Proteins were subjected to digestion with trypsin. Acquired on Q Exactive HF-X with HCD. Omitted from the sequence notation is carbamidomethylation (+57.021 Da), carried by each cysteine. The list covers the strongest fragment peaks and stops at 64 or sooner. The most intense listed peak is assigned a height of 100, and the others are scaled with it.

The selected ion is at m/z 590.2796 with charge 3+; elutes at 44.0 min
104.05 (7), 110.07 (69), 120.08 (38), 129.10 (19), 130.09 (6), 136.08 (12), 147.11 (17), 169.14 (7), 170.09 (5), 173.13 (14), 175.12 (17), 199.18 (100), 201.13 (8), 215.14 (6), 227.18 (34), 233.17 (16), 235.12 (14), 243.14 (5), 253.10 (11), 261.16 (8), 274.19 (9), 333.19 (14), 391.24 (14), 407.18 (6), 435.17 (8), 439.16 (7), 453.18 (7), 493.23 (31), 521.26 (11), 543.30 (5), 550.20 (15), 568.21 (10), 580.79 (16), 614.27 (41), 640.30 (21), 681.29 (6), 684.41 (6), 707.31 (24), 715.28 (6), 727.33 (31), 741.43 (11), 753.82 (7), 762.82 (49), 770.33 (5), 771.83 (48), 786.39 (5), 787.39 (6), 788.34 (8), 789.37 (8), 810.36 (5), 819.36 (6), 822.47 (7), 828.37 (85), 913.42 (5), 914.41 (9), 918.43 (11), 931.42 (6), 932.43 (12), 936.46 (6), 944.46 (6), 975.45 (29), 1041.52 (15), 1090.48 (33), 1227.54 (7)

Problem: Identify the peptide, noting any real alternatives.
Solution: {"ILEGEHDFTSFCSAR": 0.99}

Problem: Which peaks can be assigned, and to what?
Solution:
110.07  imm(H)
120.08  imm(F)
175.12  y1
199.18  a2
215.14  int LE-CO
227.18  b2
243.14  int LE
253.10  int HD
333.19  y3
453.18  int EGEH
493.23  y4
614.27  y10 2+
640.30  y5
707.31  y12 2+
727.33  y6
762.82  y13-H2O 2+
771.83  y13 2+
810.36  y7-H2O
819.36  y14-H2O 2+
828.37  y7
975.45  y8
1090.48  y9
1227.54  y10

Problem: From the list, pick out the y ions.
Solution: y1, y3, y4, y5, y6, y7, y8, y9, y10, y12 and y13.

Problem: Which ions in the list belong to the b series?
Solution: b2.

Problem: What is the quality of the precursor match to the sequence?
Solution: The expected m/z is 590.2702, making the error +16.0 ppm.

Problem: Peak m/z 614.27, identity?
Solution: m/z 614.27 is y10 2+: the last 10 residues (HDFTSFCSAR), charge 2+.